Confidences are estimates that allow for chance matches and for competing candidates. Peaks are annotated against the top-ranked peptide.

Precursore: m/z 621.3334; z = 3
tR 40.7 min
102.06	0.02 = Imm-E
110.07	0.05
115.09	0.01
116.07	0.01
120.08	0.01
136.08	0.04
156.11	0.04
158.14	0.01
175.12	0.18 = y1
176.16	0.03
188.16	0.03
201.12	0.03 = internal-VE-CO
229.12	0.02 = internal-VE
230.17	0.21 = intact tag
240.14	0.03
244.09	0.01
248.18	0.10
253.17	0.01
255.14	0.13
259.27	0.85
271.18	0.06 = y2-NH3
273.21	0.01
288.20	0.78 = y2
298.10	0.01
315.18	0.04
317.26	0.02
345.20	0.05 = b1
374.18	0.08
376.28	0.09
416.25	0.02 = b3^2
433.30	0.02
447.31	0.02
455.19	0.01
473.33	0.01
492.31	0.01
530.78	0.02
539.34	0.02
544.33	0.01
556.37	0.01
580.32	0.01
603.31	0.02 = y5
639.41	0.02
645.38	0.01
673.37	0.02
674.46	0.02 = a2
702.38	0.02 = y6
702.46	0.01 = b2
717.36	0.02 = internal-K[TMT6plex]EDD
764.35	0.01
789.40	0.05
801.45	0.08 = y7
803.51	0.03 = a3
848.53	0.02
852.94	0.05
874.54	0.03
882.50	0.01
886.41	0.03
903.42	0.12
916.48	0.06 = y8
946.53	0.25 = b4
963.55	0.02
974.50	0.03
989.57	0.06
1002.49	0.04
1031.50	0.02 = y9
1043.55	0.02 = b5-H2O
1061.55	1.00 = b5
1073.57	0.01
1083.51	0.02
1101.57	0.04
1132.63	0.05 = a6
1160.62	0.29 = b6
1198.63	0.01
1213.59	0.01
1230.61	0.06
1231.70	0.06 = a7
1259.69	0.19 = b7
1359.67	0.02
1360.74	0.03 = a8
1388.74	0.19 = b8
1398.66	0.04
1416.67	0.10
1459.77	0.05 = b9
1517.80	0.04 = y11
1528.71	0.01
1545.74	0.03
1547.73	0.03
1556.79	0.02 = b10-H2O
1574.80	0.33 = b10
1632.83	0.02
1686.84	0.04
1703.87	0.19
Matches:
#1 [TMT6plex]-DK[TMT6plex]EDDVVEADIR, probability 0.99
Molecular formula: C73[13C]8H134N18[15N]2O29; Calculated monoisotopic mass: 1860.9835 Da; Intensity explained: 59%; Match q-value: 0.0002; From protein: Deoxyribose-phosphate aldolase (deoC, P39121); Protein positions: 99-110; Taxon: Bacillus subtilis; Order not shown by the fragments: none

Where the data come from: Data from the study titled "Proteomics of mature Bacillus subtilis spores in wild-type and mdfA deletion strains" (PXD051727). The sample analysed here came from Bacillus subtilis PY79. Sample conditions: strain: PY79; material: mature spores; extract: high pH reversed-phase peptide fraction; fraction: 1. The digesting enzyme was trypsin. Acquisition was done on Orbitrap Fusion.